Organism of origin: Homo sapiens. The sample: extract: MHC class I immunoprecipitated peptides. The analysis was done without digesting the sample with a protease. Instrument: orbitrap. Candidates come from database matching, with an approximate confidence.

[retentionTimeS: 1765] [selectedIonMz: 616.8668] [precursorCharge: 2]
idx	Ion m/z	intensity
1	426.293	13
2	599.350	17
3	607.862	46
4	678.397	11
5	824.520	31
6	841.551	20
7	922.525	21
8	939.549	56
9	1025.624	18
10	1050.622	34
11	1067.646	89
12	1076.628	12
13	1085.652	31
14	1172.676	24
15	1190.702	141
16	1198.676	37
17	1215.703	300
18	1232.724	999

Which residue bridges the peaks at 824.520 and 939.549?
The step is 115.029; aspartate (D) has residue mass 115.027 and matches it.

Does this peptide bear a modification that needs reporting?
No, there is none to report.

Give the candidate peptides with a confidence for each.
RIREIRDKF - 99%

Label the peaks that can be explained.
b3: 426.293
precursor-H2O^2+: 607.862
y5: 678.397
b6: 824.520
b7-NH3: 922.525
b7: 939.549
b8-NH3: 1050.622
b8: 1067.646
y8: 1076.628
precursor: 1232.724

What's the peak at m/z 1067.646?
The m/z 1067.646 peak is b8, meaning the first 8 residues (RIREIRDK), charge 1+.

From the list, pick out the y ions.
y5 and y8.